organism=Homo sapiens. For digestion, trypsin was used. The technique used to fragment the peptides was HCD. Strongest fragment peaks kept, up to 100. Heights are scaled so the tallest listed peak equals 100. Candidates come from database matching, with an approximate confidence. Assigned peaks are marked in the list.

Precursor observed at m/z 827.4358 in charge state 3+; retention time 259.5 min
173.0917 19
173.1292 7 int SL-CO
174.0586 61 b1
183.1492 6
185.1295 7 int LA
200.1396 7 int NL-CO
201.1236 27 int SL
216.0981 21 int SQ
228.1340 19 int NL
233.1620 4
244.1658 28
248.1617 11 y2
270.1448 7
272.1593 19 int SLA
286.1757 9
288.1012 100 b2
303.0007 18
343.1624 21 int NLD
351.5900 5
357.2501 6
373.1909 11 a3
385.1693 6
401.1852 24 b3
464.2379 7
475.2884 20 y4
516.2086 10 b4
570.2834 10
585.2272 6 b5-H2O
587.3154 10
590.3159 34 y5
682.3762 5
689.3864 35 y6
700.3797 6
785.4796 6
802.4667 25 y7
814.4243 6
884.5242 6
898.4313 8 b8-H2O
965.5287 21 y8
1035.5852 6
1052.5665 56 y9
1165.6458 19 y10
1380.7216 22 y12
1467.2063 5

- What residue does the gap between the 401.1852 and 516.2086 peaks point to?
  The difference is 115.0234, which corresponds to aspartate (D), residue mass 115.0269.

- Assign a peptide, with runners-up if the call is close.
  (+42.01)-MNLDSLSLALSQISYLVDNLTK
How sure: 99%

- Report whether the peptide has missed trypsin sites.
  Zero.